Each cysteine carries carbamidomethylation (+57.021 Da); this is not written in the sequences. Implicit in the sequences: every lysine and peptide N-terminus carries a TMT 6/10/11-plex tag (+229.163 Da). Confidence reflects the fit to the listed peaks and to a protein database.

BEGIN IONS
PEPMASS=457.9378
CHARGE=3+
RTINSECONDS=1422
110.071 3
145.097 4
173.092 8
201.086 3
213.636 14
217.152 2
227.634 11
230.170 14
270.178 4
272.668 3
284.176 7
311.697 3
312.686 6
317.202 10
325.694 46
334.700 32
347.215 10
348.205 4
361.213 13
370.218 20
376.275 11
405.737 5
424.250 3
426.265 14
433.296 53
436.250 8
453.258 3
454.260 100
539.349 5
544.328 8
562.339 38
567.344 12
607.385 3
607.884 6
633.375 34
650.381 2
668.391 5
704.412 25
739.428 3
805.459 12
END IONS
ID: SHITAAEGK
Certainty: near certain
Runners-up: nothing close
Molecular formula: C54[13C]8H104N14[15N]2O18; Error: -0.6 ppm; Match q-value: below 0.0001; Residues the ladder does not order: none
Fragment matches:
- 454.260: b(2)
- 433.296: y(2)
- 325.694: b(4)-H2O^2
- 562.339: y(3)
- 633.375: y(4)
- 334.700: b(4)^2
- 704.412: y(5)
- 370.218: b(5)^2
- 230.170: whole tag
- 426.265: a(2)
- 361.213: b(5)-H2O^2
- 805.459: y(6)
- 567.344: b(3)
- 376.275: y(1)
- 227.634: b(2)^2
- 317.202: b(1)
- 173.092: TA internal
- 544.328: y(3)-H2O
- 436.250: b(2)-H2O
- 284.176: b(3)^2
- 405.737: b(6)^2
- 539.349: a(3)
- 668.391: b(4)
- 145.097: TA-CO internal
- 739.428: b(5)
- 272.668: y(3)-H2O^2
- 201.086: AE internal
- 110.071: H immonium
- 650.381: b(4)-H2O
- 217.152: y(2)^2

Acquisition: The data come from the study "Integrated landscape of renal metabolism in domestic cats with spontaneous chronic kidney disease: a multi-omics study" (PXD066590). Organism(s): Felis catus. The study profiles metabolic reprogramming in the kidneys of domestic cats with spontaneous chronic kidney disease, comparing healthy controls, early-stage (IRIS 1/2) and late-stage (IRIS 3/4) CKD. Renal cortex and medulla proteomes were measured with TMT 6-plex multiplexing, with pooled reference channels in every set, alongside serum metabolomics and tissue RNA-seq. Recorded for this sample: material: kidney cortex. The digestion used trypsin. Mass spectrometer used: Orbitrap Fusion Lumos.